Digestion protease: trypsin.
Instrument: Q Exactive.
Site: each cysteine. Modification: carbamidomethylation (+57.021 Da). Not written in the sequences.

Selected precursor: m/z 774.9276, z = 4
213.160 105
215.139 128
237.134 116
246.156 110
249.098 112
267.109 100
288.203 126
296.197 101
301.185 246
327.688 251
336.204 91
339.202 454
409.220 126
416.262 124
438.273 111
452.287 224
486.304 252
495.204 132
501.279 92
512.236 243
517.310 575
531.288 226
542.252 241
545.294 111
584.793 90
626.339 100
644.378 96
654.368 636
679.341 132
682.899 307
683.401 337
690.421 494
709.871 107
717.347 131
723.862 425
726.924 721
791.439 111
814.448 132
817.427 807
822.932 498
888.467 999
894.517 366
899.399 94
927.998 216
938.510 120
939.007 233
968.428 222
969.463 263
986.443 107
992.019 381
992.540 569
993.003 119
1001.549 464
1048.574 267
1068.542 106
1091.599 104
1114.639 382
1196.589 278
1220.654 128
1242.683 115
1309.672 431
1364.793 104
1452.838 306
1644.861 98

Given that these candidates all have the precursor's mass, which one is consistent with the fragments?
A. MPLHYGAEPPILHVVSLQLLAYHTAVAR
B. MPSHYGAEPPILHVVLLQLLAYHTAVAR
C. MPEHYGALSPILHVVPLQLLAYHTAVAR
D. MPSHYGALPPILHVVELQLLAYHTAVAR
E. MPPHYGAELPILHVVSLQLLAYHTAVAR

MPEHYGALSPILHVVPLQLLAYHTAVAR, listed as C. Matched b and y ions per candidate: 16 for A, 15 for B, 27 for C, 15 for D and 15 for E.

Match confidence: 99%
Interpreted peaks: 237.134 (internal-HV) | 246.156 (y(2)) | 249.098 (internal-EH-18) | 267.109 (internal-EH) | 296.197 (internal-VVP) | 327.688 (y(6)^2+) | 336.204 (internal-HVV) | 339.202 (internal-PLQ) | 409.220 (y(7)^2+) | 416.262 (y(4)) | 438.273 (internal-VPLQ) | 452.287 (internal-PLQL) | 495.204 (b(4)) | 501.279 (y(9)^2+) | 517.310 (y(5)) | 542.252 (b(10)^2+) | 654.368 (y(6)) | 723.862 (b(13)^2+) | 726.924 (y(13)^2+) | 817.427 (y(7)) | 822.932 (b(15)^2+) | 888.467 (y(8)) | 894.517 (y(16)^2+) | 899.399 (b(8)) | 927.998 (b(17)^2+) | 968.428 (b(9)-18) | 986.443 (b(9)) | 992.019 (b(18)^2+) | 1001.549 (y(9)) | 1048.574 (b(19)^2+) | 1114.639 (y(10)) | 1196.589 (b(11)) | 1242.683 (y(11)) | 1309.672 (b(12)) | 1452.838 (y(13)) | 1644.861 (b(15))